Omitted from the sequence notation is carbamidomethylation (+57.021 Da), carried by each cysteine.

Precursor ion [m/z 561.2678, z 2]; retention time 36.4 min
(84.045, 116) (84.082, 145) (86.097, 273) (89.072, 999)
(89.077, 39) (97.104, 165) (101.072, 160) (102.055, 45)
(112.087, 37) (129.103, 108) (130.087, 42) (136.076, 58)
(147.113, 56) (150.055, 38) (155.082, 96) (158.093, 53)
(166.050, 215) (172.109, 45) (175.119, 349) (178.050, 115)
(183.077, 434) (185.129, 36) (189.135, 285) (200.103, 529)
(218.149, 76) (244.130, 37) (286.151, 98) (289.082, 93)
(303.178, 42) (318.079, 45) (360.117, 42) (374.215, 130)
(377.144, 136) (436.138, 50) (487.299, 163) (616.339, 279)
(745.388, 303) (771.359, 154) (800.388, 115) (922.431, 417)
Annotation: [(175.119, "y1 +R"), (616.339, "y5"), (745.388, "y6 +E"), (377.144, "b4"), (158.093, "y1-NH3"), (84.045, "immonium E-H2O"), (84.082, "immonium K-NH3"), (102.055, "immonium E"), (112.087, "immonium R-NH3")]
What it could be:
1. DGGFEPEKSR | 30%

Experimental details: Proteins were proteolysed with trypsin. The measurements used Q Exactive Plus as the mass spectrometer and HCD for fragmentation.